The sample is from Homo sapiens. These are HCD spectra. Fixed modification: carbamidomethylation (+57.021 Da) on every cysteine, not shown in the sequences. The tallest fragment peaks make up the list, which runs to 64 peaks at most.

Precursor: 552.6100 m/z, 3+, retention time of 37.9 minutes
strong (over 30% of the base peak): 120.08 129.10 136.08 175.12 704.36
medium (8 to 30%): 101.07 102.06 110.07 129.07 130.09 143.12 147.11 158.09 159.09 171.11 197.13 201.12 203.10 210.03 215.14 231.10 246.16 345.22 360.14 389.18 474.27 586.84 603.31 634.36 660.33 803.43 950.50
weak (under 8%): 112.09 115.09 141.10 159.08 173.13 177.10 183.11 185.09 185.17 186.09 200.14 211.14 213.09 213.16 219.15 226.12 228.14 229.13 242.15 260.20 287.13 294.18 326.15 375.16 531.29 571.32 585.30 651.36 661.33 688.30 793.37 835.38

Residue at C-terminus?
Arginine (R).

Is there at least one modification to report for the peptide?
No.

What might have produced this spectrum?
GASGFTGQFVTEEVAR
Probability correct: 0.90

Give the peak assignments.
  101.07 a2
  102.06 Imm-E
  112.09 Imm-R-17
  120.08 Imm-F
  129.07 b2
  143.12 internal VA-28
  158.09 y1-17
  159.08 internal AS
  171.11 internal VA
  173.13 internal VT-28
  175.12 y1
  183.11 internal VT-18
  186.09 internal GQ
  201.12 internal VT
  229.13 y2-17
  246.16 y2
  287.13 internal TGQ
  345.22 y3
  360.14 internal TEE
  474.27 y4
  585.30 y5-18
  603.31 y5
  704.36 y6
  803.43 y7
  835.38 b9-18
  950.50 y8

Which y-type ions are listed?
y1, y2, y3, y4, y5, y6, y7 and y8.

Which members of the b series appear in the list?
b2.

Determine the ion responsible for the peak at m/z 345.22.
Peak m/z 345.22 -> y3: the last 3 residues (VAR), charge 1+.

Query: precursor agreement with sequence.
Computed m/z 552.6056, giving +7.9 ppm error.